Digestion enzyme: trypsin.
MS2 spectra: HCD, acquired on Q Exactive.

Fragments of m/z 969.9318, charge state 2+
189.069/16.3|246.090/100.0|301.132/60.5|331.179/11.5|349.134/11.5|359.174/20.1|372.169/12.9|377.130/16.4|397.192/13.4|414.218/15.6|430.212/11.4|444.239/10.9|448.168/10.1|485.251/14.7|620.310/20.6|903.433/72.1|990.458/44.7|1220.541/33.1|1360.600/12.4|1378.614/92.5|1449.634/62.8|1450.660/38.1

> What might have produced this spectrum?
MGGMLAGTTESPGEYFYK - 99%

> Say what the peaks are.
b3 246.09, y12 1378.61, y7 903.43, y13 1449.63, y8 990.46, y10 1220.54, y4 620.31, int(GGML) 359.17, b4 377.13, b2 189.07, y12-H2O 1360.60, a4 349.13

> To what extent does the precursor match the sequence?
The error is -2.5 ppm relative to the theoretical m/z of 969.9342.

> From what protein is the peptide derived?
Inosine-5'-monophosphate dehydrogenase 4 (IMD4, P50094), residues 391 to 408.

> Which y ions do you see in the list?
y4, y7, y8, y10, y12 and y13.

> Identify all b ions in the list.
b2, b3 and b4.